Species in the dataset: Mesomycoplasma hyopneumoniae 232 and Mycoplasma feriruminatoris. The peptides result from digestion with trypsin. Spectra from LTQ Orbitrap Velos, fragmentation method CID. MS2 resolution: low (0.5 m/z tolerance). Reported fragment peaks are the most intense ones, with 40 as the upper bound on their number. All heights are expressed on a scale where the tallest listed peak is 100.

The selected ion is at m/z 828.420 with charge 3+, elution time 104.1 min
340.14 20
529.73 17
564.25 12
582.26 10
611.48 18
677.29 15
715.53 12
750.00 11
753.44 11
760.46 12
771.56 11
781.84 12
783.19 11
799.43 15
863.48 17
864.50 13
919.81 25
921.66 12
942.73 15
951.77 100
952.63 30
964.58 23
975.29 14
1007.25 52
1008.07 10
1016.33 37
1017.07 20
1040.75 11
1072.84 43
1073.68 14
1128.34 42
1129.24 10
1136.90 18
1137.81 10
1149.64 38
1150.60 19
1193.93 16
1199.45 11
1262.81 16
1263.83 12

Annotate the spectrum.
[(564.25, "y4"), (677.29, "y5"), (863.48, "y6"), (964.58, "y7"), (1149.64, "y9"), (1262.81, "y10"), (781.84, "y12^2"), (951.77, "y15^2"), (1016.33, "y16^2"), (1072.84, "y17^2"), (715.53, "y17^3"), (1136.90, "y18^2"), (1193.93, "y19^2"), (340.14, "b3"), (582.26, "b5"), (921.66, "b8"), (529.73, "b9^2"), (611.48, "b10^2"), (760.46, "b13^2"), (942.73, "y15-18^2"), (1007.25, "y16-18^2"), (1150.60, "y9 isotope"), (1263.83, "y10 isotope")]

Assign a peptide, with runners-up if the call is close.
1. PNQIEPLEHYLGQTWLM[Oxidation]EIR | 0.99

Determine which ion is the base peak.
Identity of m/z 951.77: y15^2 - the last 15 residues (PLEHYLGQTWLMEIR), charge 2+.

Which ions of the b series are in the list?
b3, b5, b8, b9, b10 and b13.

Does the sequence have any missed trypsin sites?
Zero.